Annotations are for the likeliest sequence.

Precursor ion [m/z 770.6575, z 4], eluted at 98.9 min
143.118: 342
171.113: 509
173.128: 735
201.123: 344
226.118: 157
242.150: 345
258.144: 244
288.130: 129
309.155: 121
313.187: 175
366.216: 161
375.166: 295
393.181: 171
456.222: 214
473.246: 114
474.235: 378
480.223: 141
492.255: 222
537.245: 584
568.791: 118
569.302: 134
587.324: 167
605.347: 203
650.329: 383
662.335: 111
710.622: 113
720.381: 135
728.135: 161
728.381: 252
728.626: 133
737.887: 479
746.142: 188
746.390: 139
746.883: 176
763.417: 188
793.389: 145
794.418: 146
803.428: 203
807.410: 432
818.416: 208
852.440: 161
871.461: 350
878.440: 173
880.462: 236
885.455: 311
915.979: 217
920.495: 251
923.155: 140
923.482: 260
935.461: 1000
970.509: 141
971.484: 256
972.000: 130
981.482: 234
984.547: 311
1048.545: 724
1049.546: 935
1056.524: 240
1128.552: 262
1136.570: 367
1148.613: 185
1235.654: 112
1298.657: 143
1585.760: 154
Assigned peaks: 605.347 (y5), 720.381 (y6), 807.410 (y7), 920.495 (y8), 1049.546 (y9), 1136.570 (y10), 568.791 (y10++), 737.887 (y14++), 492.255 (y14+++), 794.418 (y15++), 885.455 (y24+++), 923.155 (y25+++), 970.509 (y27+++), 728.135 (y27++++), 171.113 (b2), 242.150 (b3), 313.187 (b4), 746.883 (b14++), 803.428 (b15++), 880.462 (b17++), 587.324 (b17+++), 915.979 (b18++), 871.461 (b17-H2O++), 143.118 (a2), 226.118 (int. PGA), 728.381 (y27++++ M+1), 728.626 (y27++++ M+2), 923.482 (y25+++ M+1)
Matches:
- VAAALTK(+58.01)AVEHLDDLPGALSELSDLHAHK (fair, 65%)

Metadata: Sampled organism(s): Bos taurus. Sample conditions: material: testes parenchyma. Digested with trypsin. Instrument: Q Exactive (fragmentation by HCD).